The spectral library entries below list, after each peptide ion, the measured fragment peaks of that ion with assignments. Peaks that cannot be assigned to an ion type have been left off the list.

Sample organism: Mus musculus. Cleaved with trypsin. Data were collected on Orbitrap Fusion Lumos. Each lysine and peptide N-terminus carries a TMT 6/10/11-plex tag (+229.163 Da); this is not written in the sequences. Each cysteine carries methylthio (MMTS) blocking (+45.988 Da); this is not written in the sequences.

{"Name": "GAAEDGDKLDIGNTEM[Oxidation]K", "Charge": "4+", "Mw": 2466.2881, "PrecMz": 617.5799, "m_z": [102.0547, 203.1021, 213.0865, 216.0975, 229.1178, 230.1597, 230.1697, 231.0970, 262.1588, 317.6750, 358.2283, 376.2752, 429.2652, 459.3122, 523.3103, 530.3128, 558.3078, 586.3757, 588.3549, 592.8203, 601.8236, 613.3243, 634.3406, 652.3530, 658.3666, 673.3348, 689.4044, 706.8735, 715.8793, 753.4005, 772.4211, 800.9318, 845.3832, 857.9532, 899.4719], "rel_int": [7, 5, 6, 3, 4, 5, 32, 6, 3, 5, 6, 45, 14, 32, 31, 4, 12, 7, 11, 8, 33, 3, 4, 14, 10, 11, 3, 9, 100, 4, 15, 25, 11, 22, 6], "ion": ["Imm-E", "internal TE-CO", "internal TE-H2O", "internal NT", "internal LD", "y2-CH4SO++", "intact tag", "internal TE", "y2++", "y3-H2O++", "b2+", "y1+", "b3+", "y2-CH4SO+", "y2+", "a4+", "b4+", "internal DKL", "y3-CH4SO+", "b8-H2O++", "b8++", "prec-NH3++++", "y3-H2O+", "y3+", "b9++", "b5+", "y4-CH4SO+", "b10-H2O++", "b10++", "y4+", "b11++", "b12++", "b7+", "b13++", "b14-H2O++"]}
Assignment confidence: 99%

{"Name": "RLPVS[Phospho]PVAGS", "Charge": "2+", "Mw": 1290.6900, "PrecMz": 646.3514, "m_z": [145.0604, 163.0710, 169.1331, 197.1280, 216.0974, 230.1698, 234.1081, 268.1651, 382.7520, 386.2707, 430.2289, 431.2783, 471.3600, 480.8126, 482.3282, 499.3545, 516.3311, 529.8010, 544.8417, 565.3194, 593.8303, 597.3629, 637.3466, 667.4805, 678.4500, 695.3710, 695.4756, 764.4971, 960.6179], "rel_int": [1, 2, 3, 3, 3, 2, 1, 1, 33, 5, 4, 18, 1, 21, 2, 3, 16, 5, 9, 3, 1, 100, 1, 3, 1, 2, 2, 14, 2], "ion": ["y2-H2O+", "y2+", "internal PV-CO", "internal PV", "y3-H2O+", "intact tag", "y3+", "internal PVA", "b5-H3PO4++", "b1+", "y5+", "b6-H3PO4++", "a2+", "b7-H3PO4++", "b2-NH3+", "b2+", "b8-H3PO4++", "b7++", "b9-H3PO4++", "b8++", "b9++", "prec-H3PO4++", "prec-H2O++", "a4+", "b4-NH3+", "y8-H3PO4+", "b4+", "b5-H3PO4+", "b7-H3PO4+"]}
Assignment confidence: 99%

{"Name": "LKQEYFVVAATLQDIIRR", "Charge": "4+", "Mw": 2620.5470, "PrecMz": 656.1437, "m_z": [120.0805, 175.1186, 230.1698, 279.1974, 343.2539, 350.7595, 479.3101, 543.3303, 557.3871, 560.8416, 578.8423, 628.3782, 634.3759, 651.8914, 652.1387, 677.9124, 683.9100, 733.4435, 751.4457, 760.4408, 760.7748, 768.9623, 783.4460, 804.4814, 816.4837, 832.9761, 846.0000, 846.5012, 855.0069, 896.5305, 1139.6520, 1156.6683], "rel_int": [24, 34, 55, 48, 8, 14, 31, 18, 9, 45, 8, 13, 57, 28, 20, 8, 100, 57, 18, 10, 18, 32, 15, 20, 13, 13, 15, 20, 8, 10, 7, 10], "ion": ["Imm-F", "y1+", "intact tag", "y4++", "b1+", "b2++", "b4++", "y9++", "y4+", "b5++", "y10++", "y11++", "b6++", "prec-NH3++++", "prec-NH3++++ 13C", "y12++", "b7++", "b8++", "y13++", "y17+++", "y17+++ 13C", "b9++", "y6-NH3+", "b10++", "b17+++", "y14++", "b11-H2O++", "b11-H2O++ 13C", "b11++", "y7-NH3+", "y10-NH3+", "y10+"]}
Assignment confidence: 99%

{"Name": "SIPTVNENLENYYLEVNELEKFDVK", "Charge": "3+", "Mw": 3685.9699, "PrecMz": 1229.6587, "m_z": [102.0548, 120.0805, 136.0755, 199.1074, 228.1335, 230.1698, 243.1334, 244.0924, 289.2068, 317.2021, 376.2754, 402.2910, 412.2755, 430.2859, 441.1759, 475.3435, 547.8518, 590.3709, 628.3852, 655.3043, 668.9133, 669.4162, 699.4584, 727.4547, 737.4375, 790.4587, 839.9902, 841.4957, 970.5413, 1042.5870, 1084.5824, 1094.6973, 1181.1439, 1197.6656, 1223.7377, 1326.7080, 1440.7407, 1579.9075, 1808.0167], "rel_int": [7, 14, 21, 8, 8, 100, 7, 21, 19, 75, 48, 36, 8, 83, 8, 41, 9, 9, 17, 7, 7, 9, 9, 38, 13, 9, 11, 19, 13, 6, 21, 20, 8, 8, 12, 11, 8, 15, 7], "ion": ["Imm-E", "Imm-F", "Imm-Y", "internal PT", "internal NL", "intact tag", "internal LE", "internal NE", "a1+", "b1+", "y1+", "a2+", "b2-H2O+", "b2+", "internal NYY", "y2+", "y5++", "y3+", "b4+", "internal PTVNEN", "y7++", "y7++ 13C", "a5+", "b5+", "y4+", "y9++", "y10++", "b6+", "b7+", "y13++", "b8+", "y5+", "y15++", "b9+", "y6+", "b10+", "b11+", "y9+", "y11+"]}
Assignment confidence: 99%